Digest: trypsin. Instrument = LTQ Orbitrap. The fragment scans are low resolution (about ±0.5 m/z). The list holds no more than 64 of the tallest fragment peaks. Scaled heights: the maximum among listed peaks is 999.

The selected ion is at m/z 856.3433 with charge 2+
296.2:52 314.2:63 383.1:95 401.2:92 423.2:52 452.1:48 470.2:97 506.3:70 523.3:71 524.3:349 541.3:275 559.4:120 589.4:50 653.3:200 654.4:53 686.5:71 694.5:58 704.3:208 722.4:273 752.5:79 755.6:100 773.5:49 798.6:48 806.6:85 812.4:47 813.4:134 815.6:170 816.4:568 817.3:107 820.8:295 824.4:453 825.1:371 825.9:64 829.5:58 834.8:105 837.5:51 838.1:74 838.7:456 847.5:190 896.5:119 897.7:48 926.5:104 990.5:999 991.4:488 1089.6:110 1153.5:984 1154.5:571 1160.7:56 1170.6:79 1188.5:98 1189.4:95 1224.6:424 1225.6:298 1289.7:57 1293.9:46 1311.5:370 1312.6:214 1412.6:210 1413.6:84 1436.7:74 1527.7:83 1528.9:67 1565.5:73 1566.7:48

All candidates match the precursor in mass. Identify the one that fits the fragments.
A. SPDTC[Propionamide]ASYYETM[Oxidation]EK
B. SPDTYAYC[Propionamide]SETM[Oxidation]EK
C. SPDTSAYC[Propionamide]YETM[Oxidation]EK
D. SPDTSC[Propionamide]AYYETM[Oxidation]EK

Candidate C.

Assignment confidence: 0.90
Fragment matches: 383.1: b(4)-18 | 401.2: b(4) | 423.2: y(3) | 470.2: b(5)-18 | 506.3: y(4)-18 | 524.3: y(4) | 541.3: b(6)-18 | 559.4: b(6) | 653.3: y(5) | 654.4: y(5) 13C | 694.5: a(7) | 704.3: b(7)-18 | 722.4: b(7) | 755.6: y(12)-18^2+ | 816.4: y(6) | 817.3: y(6) 13C | 847.5: parent-18^2+ | 896.5: b(8) | 990.5: y(7) | 991.4: y(7) 13C | 1153.5: y(8) | 1154.5: y(8) 13C | 1170.6: b(10)-18 | 1188.5: b(10) | 1224.6: y(9) | 1225.6: y(9) 13C | 1289.7: b(11) | 1311.5: y(10) | 1312.6: y(10) 13C | 1412.6: y(11) | 1413.6: y(11) 13C | 1436.7: b(12) | 1527.7: y(12) | 1528.9: y(12) 13C | 1565.5: b(13) | 1566.7: b(13) 13C